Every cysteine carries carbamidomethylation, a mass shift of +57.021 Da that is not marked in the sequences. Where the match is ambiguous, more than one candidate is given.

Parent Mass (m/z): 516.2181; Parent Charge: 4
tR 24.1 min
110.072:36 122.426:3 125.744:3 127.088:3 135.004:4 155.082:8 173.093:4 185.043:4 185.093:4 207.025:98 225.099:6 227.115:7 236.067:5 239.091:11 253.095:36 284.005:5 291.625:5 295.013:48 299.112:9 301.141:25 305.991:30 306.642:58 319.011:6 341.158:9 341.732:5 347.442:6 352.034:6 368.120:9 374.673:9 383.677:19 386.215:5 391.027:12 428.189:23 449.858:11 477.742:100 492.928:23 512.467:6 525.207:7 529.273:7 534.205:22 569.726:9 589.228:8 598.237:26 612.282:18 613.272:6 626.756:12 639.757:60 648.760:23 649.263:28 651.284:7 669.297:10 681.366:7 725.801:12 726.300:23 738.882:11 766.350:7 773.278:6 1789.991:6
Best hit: DHDDATSTHSAGTPGPSSGGHA (99%)
PTMs: none
Chemical formula: C81H120N28O36
Precursor error: +0.6 ppm
Matched intensity: 48%
Backbone bonds with an ion: 11 of 21
From protein: Homeobox protein Meis2 (MEIS2, O14770)
Order taken from the database: D1-H2, D4-S10, P16-S17, H21-A22
Peak annotations:
imm(H) 110.072
int PG-CO 127.088
int PG 155.082
int AT 173.093
int PS 185.093
a(2) 225.099
y(2) 227.115
b(2) 253.095
y(7) 2+ 306.642
y(4) 341.158
b(3) 368.120
y(9)-H2O 2+ 374.673
y(9) 2+ 383.677
y(5) 428.189
b(10)-H2O 2+ 525.207
b(10) 2+ 534.205
b(11) 2+ 569.726
b(12)-H2O 2+ 589.228
b(12) 2+ 598.237
y(7) 612.282
b(13)-H2O 2+ 639.757
b(13) 2+ 648.760
b(13) 2+ 13C 649.263
y(8)-H2O 651.284
y(8) 669.297
b(15) 2+ 725.801
y(9) 766.350

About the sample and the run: Derived from Homo sapiens. Peptide fragmentation: HCD.